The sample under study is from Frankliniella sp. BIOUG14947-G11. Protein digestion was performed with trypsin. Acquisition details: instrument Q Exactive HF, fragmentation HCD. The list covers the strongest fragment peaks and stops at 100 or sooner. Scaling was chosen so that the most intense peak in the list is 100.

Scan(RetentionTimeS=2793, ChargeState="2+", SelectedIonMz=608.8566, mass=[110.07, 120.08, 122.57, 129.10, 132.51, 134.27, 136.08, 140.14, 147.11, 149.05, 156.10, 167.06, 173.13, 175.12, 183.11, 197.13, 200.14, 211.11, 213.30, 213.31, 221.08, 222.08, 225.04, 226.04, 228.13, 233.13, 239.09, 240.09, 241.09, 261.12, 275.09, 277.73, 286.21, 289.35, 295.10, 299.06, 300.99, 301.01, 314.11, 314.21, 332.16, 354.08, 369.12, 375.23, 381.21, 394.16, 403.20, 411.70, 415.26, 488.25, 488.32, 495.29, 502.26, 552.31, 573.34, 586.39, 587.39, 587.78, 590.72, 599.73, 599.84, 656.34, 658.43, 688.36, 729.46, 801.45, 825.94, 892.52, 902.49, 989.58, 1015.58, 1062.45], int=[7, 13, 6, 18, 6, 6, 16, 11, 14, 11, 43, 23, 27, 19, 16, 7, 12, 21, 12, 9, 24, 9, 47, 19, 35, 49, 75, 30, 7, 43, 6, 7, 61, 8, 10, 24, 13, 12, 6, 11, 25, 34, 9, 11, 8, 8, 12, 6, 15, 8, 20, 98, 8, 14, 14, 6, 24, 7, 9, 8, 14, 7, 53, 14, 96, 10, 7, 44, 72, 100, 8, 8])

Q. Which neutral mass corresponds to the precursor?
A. The m/z less the proton mass (1.00728), all multiplied by 2, is 1215.699 Da.

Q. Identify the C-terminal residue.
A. That is arginine (R).

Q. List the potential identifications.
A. LNPYAAVLK(+72.02)R, probability 90%

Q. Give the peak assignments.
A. 175.12 y1, 375.23 y2, 488.32 y3, 587.39 y4, 658.43 y5, 729.46 y6, 892.52 y7, 989.58 y8, 495.29 y8^2, 228.13 b2, 488.25 b4, 211.11 b2-NH3, 200.14 a2, 332.16 internal-PYA, 403.20 internal-PYAA, 502.26 internal-PYAAV, 136.08 Imm-Y

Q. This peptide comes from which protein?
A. 60S ribosomal protein L4 (LOC113205950, A0A6J1SE25, Frankliniella occidentalis), residues 330 to 339; it is shared, with other genes numbering 1.